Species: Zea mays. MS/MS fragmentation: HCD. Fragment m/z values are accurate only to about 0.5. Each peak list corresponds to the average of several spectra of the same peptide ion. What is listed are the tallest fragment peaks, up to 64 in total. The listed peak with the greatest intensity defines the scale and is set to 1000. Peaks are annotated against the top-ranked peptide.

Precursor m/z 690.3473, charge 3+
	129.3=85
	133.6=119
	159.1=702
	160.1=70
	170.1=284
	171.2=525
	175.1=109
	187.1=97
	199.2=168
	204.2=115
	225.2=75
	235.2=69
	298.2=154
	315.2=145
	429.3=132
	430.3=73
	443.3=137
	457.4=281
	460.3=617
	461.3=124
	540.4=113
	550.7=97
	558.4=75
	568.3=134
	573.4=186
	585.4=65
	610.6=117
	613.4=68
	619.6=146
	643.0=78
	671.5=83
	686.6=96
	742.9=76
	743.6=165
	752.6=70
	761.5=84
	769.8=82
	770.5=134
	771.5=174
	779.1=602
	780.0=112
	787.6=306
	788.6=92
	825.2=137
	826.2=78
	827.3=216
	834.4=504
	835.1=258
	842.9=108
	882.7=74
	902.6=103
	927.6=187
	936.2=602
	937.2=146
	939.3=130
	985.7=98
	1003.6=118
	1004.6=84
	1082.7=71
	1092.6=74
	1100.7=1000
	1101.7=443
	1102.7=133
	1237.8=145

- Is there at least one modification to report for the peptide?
  No, none.

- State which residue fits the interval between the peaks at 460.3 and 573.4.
  Difference 113.1, in line with leucine or isoleucine (L/I) (residue mass 113.1).

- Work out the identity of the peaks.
  175.1,y1
460.3,y4
573.4,y5
686.6,y6
787.6,y7
902.6,y8
1003.6,y9
1100.7,y10
1237.8,y11
619.6,y11^2+
779.1,y14^2+
842.9,y15^2+
936.2,y16^2+
985.7,y17^2+
199.2,b2
882.7,b16^2+
443.3,y4-NH3
1082.7,y10-H2O
610.6,y11-H2O^2+
939.3,b17-H2O^2+
171.2,a2
159.1,imm. W
461.3,y4 M+1
788.6,y7 M+1
1004.6,y9 M+1
1101.7,y10 M+1

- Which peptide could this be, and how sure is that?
  VVWQGFDHPTDTLLPGMR
Estimated confidence: 99%